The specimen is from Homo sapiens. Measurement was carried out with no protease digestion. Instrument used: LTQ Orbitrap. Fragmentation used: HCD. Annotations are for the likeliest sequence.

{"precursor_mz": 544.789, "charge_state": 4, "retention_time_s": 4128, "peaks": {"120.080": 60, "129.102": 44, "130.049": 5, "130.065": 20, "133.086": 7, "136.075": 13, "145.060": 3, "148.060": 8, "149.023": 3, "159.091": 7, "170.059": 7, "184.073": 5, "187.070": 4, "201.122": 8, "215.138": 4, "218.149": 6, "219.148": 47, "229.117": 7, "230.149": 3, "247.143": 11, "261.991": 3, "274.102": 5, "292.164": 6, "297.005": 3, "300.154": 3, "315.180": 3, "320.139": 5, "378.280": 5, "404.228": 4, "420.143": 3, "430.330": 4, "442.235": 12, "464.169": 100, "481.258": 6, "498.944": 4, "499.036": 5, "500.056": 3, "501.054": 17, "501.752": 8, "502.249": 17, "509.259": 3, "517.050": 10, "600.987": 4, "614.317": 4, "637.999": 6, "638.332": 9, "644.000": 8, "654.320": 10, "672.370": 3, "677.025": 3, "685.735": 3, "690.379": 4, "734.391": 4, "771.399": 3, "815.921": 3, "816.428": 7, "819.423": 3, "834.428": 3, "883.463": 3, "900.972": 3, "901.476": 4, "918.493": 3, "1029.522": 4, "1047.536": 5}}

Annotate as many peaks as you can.
y2 = 218.149; y3 = 404.228; y5 = 654.320; y7 = 883.463; y7^2+ = 442.235; y12^2+ = 734.391; y13^2+ = 815.921; y15^2+ = 900.972; y15^3+ = 600.987; y16^3+ = 644.000; y17^3+ = 677.025; b2 = 247.143; y2-17 = 201.122; b9-18 = 1047.536; b11-18^2+ = 638.332; a2 = 219.148; internal EGI = 300.154; imm(F) = 120.080; imm(Y) = 136.075; imm(W) = 159.091; y13^2+ M+1 = 816.428; y15^2+ M+1 = 901.476

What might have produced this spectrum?
FVEGIYKVEIDTKSYWKA 99%